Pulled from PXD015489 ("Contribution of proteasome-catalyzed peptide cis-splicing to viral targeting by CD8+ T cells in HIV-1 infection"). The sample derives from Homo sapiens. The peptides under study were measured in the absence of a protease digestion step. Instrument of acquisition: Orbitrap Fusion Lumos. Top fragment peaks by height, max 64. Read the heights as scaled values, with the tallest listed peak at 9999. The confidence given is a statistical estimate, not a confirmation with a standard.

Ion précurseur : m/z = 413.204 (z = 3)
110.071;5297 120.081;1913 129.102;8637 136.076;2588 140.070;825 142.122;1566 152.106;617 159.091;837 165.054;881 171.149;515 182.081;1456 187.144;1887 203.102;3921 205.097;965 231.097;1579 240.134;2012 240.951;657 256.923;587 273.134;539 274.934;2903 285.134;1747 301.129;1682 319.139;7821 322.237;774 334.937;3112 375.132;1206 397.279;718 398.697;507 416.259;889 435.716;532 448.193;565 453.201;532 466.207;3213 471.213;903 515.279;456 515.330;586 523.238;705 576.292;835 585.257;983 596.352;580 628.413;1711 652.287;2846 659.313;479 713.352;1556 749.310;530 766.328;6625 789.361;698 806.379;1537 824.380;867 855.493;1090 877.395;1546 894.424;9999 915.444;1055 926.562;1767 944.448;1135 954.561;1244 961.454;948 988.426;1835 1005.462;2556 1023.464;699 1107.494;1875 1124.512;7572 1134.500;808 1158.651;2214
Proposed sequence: LTEKNWFHY, probability 0.99
Mods: none; Explained intensity: 58%; Cleavages seen: 8 of 8; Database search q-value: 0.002; Protein: Nonsense-mediated mRNA decay factor SMG9 (SMG9, Q9H0W8); Protein positions: 490-498; Protein's organism: Homo sapiens; Measured neutral mass: 1236.590 Da; Residues the ladder does not order: none
Matched peaks: immonium H (110.071) | immonium F (120.081) | immonium Y (136.076) | immonium W (159.091) | y1 (182.081) | a2 (187.144) | int TE-CO (203.102) | int TE (231.097) | int FH (285.134) | y2-H2O (301.129) | y2 (319.139) | y3-H2O (448.193) | y3 (466.207) | int WFH (471.213) | int KNWF (576.292) | int NWFH (585.257) | y4 (652.287) | y5 (766.328) | y6-NH3 (877.395) | y6 (894.424) | y7-H2O (1005.462) | y7 (1023.464) | y8-NH3 (1107.494) | y8 (1124.512)